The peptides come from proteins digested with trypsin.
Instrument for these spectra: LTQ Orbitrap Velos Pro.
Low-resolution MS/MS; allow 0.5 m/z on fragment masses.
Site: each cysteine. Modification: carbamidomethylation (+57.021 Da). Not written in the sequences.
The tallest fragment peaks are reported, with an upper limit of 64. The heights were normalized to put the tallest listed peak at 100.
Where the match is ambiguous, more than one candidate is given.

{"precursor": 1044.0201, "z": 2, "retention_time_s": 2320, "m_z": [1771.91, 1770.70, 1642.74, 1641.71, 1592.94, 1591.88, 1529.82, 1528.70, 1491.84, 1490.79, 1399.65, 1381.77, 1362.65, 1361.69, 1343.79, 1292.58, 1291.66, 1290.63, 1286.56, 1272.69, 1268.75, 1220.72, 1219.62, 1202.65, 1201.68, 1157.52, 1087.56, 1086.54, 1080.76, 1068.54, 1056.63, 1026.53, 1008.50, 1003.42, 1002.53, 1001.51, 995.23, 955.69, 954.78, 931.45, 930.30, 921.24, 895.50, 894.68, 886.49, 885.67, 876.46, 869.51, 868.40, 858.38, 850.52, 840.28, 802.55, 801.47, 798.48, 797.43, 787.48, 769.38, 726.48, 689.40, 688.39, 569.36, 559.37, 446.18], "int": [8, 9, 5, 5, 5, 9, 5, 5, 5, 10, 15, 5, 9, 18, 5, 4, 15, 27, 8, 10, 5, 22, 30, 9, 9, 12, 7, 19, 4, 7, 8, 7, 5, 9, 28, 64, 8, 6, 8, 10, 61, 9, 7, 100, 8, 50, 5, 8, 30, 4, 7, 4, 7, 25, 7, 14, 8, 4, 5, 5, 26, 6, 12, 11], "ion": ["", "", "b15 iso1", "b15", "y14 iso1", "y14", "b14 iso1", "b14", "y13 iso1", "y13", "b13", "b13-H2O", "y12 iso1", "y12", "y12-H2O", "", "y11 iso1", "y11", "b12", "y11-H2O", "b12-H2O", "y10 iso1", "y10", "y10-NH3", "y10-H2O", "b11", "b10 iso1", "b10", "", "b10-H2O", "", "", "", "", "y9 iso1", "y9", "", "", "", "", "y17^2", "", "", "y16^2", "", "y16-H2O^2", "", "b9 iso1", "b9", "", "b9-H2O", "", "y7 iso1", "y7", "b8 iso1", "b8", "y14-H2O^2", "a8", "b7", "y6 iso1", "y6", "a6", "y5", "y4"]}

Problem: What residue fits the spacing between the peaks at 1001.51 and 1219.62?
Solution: Between the peaks lies a gap of 218.11, matching tryptophan (W) with dioxidation, for which the residue mass is 218.07.

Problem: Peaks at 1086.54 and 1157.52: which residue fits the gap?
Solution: The spacing of 70.98 matches alanine (A), whose residue mass is 71.04.

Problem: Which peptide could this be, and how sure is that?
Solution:
  DLAPVTEAAW[Dioxidation]AEIELEAAR	90%